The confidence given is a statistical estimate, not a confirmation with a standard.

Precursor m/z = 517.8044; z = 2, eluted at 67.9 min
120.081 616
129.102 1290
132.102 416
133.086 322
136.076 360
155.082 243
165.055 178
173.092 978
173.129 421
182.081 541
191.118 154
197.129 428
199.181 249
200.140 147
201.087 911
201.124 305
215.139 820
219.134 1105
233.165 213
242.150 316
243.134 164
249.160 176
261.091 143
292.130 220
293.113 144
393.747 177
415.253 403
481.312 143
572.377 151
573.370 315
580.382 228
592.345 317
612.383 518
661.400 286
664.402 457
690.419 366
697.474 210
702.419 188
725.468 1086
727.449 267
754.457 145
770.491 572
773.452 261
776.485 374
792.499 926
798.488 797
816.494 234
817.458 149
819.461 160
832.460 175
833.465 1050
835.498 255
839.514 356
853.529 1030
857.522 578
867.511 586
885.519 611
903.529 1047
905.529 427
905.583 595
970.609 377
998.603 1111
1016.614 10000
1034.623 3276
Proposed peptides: {"VTARIALQY": 0.90}
Molecular formula: C47H79N13O13
Calculated mass: 1033.5920 Da
Mass error: +2.1 ppm
Cleavages seen: 4 of 8
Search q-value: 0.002
Measured neutral mass: 1033.594 Da
Ion assignments:
| m/z | ion |
|---|---|
| 725.468 | b7 |
| 853.529 | b8 |
| 182.081 | y1 |
| 612.383 | b6 |
| 173.129 | a2 |
| 136.076 | immonium Y |
| 201.124 | b2 |
| 292.130 | y2-H2O |
| 697.474 | a7 |
| 817.458 | y7-NH3 |
| 293.113 | y2-NH3 |

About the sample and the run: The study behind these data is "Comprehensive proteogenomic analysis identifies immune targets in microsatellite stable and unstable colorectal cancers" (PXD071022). The sample was prepared from Homo sapiens. Experimental condition: material: primary tumor tissue (colon); clinical group: colorectal signet ring cell carcinoma; extract: HLA class I peptides (W6/32 immunoprecipitation). Protease digestion: not performed. Instrument for these spectra: Orbitrap Ascend.